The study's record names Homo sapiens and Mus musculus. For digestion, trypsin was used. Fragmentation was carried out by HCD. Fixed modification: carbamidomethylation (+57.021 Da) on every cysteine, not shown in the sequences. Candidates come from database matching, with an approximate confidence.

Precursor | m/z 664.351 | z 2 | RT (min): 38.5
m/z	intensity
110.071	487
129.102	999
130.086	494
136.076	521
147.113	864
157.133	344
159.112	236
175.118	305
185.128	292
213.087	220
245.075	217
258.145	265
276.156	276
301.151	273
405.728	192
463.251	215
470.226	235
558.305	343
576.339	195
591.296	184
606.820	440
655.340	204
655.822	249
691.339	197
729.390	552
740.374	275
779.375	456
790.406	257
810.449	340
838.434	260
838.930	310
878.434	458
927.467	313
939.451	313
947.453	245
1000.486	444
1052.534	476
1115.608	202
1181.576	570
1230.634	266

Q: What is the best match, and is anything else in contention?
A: PDEELRQALEK
Probability: 0.90
Other contenders: none

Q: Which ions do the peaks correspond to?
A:
  129.102 y1-H2O
  130.086 y1-NH3
  147.113 y1
  157.133 AL-CO internal
  185.128 AL internal
  213.087 b2
  245.075 DE internal
  258.145 y2-H2O
  276.156 y2
  470.226 b8^2
  558.305 y9^2
  591.296 b10^2
  606.820 y10-H2O^2
  655.340 prec-H2O^2
  939.451 b8
  1052.534 b9
  1115.608 y9
  1181.576 b10
  1230.634 y10